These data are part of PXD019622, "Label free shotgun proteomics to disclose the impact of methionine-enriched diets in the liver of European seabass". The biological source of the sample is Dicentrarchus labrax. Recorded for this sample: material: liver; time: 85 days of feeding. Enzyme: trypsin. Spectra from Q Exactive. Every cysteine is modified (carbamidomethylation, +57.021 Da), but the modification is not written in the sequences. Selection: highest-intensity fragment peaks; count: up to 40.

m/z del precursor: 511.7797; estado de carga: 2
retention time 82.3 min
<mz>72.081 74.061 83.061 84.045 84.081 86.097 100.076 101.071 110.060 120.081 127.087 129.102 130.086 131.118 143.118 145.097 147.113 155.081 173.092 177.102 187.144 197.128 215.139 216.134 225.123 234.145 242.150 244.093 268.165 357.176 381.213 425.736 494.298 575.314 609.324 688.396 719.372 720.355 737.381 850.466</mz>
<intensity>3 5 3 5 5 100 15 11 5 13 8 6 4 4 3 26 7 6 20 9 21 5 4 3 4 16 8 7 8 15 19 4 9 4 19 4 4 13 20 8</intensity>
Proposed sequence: ATIQDIFSK
P(correct): 99%
Mods: none; Precursor error: +0.4 ppm; Residues the ladder does not order: A1-T2
Assignments:
86.097 → imm L/I
145.097 → a2
187.144 → int(TI-CO)
737.381 → y6
173.092 → b2
609.324 → y5
381.213 → y3
234.145 → y2
357.176 → int(IQD)
720.355 → y6-NH3
120.081 → imm F
101.071 → imm Q
494.298 → y4
268.165 → b3-H2O
242.150 → int(IQ)
850.466 → y7
147.113 → y1
244.093 → int(QD)
129.102 → y1-H2O
155.081 → b2-H2O
197.128 → int(TI-H2O)
74.061 → imm T
84.045 → imm Q-NH3
84.081 → imm K-NH3
130.086 → y1-NH3
215.139 → int(TI)
425.736 → y7^2+
719.372 → y6-H2O
216.134 → y2-H2O